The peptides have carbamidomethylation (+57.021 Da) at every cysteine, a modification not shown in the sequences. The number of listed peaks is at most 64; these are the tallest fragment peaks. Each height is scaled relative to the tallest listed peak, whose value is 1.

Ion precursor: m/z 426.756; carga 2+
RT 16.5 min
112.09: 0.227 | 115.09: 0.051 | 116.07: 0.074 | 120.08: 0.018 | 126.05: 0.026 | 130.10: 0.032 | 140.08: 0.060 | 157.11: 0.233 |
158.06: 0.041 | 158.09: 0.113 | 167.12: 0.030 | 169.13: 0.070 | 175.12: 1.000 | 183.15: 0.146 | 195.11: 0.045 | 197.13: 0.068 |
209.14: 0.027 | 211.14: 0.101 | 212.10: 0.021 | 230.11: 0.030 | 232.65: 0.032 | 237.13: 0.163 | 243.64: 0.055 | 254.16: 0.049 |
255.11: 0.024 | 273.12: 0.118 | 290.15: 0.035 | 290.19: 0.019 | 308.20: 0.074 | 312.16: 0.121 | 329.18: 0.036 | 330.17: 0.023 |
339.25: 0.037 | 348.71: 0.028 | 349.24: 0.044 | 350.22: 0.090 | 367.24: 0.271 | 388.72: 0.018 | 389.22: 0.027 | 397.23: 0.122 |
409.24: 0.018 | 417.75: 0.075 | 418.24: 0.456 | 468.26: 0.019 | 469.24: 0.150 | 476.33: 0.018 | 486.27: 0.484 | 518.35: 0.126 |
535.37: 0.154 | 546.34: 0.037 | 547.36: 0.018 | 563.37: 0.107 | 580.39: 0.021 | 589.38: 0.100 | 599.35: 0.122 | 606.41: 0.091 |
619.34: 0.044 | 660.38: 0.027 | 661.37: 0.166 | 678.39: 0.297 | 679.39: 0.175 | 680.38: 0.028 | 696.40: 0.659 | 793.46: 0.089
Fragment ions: 175.12 = y1, 290.15 = y2, 389.22 = y3, 486.27 = y4, 243.64 = y4++, 599.35 = y5, 696.40 = y6, 348.71 = y6++, 254.16 = b2, 367.24 = b3, 232.65 = b4++, 563.37 = b5, 678.39 = b6, 157.11 = y1-H2O, 158.09 = y1-NH3, 273.12 = y2-NH3, 468.26 = y4-H2O, 469.24 = y4-NH3, 237.13 = b2-NH3, 349.24 = b3-H2O, 350.22 = b3-NH3, 546.34 = b5-NH3, 660.38 = b6-H2O, 661.37 = b6-NH3, 339.25 = a3, 535.37 = a5, 417.75 = p-H2O++, 418.24 = p-NH3++, 169.13 = internal-PV-CO, 183.15 = internal-PL-CO, 197.13 = internal-PV, 211.14 = internal-PL, 308.20 = internal-PLP, 312.16 = internal-PVD, 112.09 = immonium R-NH3
Best hit: RPLPVDR, 99%
Chemical formula: C37H65N13O10 | Monoisotopic mass: 851.4977 Da | Intensity explained: 80% | Backbone bonds with an ion: 6 of 6 | Measured neutral mass: 851.497 Da | Order taken from the database: none

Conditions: Fragmented using HCD. Sample: chemically synthesised peptides.